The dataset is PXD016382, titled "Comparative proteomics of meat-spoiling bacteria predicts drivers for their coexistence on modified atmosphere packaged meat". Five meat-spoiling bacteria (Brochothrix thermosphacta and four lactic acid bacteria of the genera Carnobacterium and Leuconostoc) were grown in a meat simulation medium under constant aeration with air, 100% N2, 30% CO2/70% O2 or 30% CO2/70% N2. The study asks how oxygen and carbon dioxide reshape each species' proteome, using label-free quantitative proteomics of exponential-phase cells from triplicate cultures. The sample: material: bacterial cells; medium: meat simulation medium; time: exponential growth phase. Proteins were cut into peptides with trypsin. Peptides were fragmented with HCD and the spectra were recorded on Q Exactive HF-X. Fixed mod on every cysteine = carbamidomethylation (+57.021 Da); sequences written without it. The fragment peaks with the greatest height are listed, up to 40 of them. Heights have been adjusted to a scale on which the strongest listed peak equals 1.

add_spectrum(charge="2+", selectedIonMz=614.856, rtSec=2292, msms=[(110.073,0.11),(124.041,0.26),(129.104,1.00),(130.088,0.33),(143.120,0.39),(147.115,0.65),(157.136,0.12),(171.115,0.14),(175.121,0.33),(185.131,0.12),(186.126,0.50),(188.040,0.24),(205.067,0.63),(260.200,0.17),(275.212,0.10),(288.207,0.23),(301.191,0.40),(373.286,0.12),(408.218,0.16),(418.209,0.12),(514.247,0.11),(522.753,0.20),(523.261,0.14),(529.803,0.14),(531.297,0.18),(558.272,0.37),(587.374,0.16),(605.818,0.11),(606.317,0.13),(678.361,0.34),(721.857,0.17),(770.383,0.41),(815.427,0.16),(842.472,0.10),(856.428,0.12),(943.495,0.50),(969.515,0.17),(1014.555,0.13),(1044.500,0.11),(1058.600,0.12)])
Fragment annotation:
129.104 y1-H2O
130.088 y1-NH3
143.120 a2
147.115 y1
171.115 b2
260.200 y2
373.286 y3
529.803 y9^2
856.428 b8
969.515 b9
1058.600 y9
Rank 1: GLDNNKVDLIK 99%
Elemental formula: C53H93N15O18
Theoretical neutral mass: 1227.6823 Da
Intensity explained: 33%
Backbone bonds with an ion: 4 of 10
Residues whose order the peaks leave open: G1-L2, D3-D8